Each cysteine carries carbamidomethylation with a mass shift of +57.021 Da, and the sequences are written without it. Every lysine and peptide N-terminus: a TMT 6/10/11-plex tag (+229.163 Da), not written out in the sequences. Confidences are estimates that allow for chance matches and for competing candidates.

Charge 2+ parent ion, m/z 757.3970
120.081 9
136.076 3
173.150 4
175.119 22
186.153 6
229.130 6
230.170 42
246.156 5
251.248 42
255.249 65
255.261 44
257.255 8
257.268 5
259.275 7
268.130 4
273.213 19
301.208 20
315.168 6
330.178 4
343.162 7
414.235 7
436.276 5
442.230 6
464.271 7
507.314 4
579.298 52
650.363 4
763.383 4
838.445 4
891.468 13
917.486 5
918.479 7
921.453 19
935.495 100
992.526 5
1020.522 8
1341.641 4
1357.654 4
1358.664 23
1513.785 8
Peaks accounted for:
120.081	imm F
136.076	imm Y
175.119	y1
229.130	y2-NH3
230.170	tag ion
246.156	y2
273.213	a1
301.208	b1
330.178	y3-NH3
343.162	internal PSTG
436.276	a2
442.230	internal PSTGV
464.271	b2
579.298	b3
650.363	y6
763.383	b5
838.445	y8
917.486	y9-H2O
921.453	b7
935.495	y9
992.526	a8
1020.522	b8
1513.785	precursor
Top candidate: AYDPSTGVFTAR (prob. 0.99)
PTMs: only the fixed ones
Precursor error: +1.3 ppm
Share of listed intensity explained: 59%
Observed mass: 1512.779 Da
Termini: one end was not made by the enzyme
Stretches of unproven order: F9-T10

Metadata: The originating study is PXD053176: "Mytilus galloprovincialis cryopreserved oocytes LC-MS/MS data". Species sampled: Mytilus galloprovincialis. Experimental condition: material: oocytes; multiplexed conditions: seawater control, DMSO 1.5 M, ethylene glycol 1.5 M, each cryoprotectant with flash freezing or monitored slow freezing; fraction: 4. Proteins were digested with trypsin. Note that the instrument was LTQ Orbitrap Elite.